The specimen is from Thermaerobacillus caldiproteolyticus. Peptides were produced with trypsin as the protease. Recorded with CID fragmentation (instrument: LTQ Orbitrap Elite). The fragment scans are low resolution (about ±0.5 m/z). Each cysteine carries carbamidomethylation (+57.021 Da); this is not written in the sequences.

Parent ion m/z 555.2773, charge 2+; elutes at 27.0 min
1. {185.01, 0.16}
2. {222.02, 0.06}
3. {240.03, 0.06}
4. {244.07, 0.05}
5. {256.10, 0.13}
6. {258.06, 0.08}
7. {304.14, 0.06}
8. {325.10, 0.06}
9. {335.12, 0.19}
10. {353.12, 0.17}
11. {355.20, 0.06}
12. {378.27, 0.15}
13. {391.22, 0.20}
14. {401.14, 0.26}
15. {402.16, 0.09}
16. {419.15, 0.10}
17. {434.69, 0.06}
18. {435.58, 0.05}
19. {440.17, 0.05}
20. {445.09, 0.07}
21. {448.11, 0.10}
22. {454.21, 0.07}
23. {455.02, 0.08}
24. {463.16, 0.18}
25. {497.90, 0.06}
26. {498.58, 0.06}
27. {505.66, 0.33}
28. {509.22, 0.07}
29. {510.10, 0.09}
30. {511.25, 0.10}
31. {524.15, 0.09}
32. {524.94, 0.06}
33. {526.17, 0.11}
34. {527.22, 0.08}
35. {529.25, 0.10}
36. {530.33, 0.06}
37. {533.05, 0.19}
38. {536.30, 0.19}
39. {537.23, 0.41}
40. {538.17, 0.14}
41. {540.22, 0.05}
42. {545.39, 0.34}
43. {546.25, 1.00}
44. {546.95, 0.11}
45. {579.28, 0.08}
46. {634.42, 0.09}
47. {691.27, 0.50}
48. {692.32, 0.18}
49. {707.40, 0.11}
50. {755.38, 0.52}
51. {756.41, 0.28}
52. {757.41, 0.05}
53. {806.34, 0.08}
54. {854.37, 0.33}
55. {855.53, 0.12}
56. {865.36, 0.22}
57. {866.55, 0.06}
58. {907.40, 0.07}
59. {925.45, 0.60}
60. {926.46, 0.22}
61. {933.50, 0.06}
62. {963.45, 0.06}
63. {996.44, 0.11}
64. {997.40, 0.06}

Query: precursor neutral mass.
Applying (m/z − 1.00728) × 2 yields 1108.540 Da.

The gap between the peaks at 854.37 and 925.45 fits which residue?
The gap amounts to 71.08; the matching residue is alanine (A) at residue mass 71.04.

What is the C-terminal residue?
Lysine (K).

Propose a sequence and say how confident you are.
IAAYGTEEQK (confidence 99%)

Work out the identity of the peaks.
185.01 b2
256.10 b3
258.06 y2-NH3
391.22 a4
401.14 b4-H2O
402.16 b4-H2O iso1
419.15 b4
454.21 y8-H2O 2+
463.16 y8 2+
546.25 p-H2O 2+
691.27 y6
692.32 y6 iso1
854.37 y7
855.53 y7 iso1
907.40 y8-H2O
925.45 y8
926.46 y8 iso1
963.45 b9
996.44 y9
997.40 y9 iso1

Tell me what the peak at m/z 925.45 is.
Peak at m/z 925.45, assigned y8: the last 8 residues (AYGTEEQK), charge 1+.

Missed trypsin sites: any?
No missed sites.